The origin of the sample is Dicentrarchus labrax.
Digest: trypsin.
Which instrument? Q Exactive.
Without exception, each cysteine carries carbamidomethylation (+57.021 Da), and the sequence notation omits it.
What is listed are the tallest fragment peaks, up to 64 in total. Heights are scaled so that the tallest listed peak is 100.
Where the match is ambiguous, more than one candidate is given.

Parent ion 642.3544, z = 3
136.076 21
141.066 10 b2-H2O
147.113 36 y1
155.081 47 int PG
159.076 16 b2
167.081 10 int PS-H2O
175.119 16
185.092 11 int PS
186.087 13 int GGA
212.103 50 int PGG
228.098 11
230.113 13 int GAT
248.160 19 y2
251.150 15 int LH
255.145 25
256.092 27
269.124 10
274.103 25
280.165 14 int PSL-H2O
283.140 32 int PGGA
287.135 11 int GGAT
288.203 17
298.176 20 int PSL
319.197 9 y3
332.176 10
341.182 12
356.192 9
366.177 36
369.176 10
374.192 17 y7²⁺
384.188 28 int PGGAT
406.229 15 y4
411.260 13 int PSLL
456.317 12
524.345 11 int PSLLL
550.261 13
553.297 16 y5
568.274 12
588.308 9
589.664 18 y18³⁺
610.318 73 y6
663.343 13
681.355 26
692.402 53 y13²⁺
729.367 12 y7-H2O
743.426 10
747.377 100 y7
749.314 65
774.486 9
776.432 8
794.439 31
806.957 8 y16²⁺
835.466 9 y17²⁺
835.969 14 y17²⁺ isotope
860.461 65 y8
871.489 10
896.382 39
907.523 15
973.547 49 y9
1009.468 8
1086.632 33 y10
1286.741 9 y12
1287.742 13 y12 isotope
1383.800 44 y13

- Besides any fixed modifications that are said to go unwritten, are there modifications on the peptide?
  No reportable modification.

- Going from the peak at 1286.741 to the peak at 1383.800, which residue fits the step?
  The gap equals 97.059 and corresponds to proline (P), which has a residue mass of 97.053.

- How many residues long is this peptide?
  Peptide length = 20 residues.

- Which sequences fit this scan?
  GTPGGATPSLLLLHGFSATK (99%)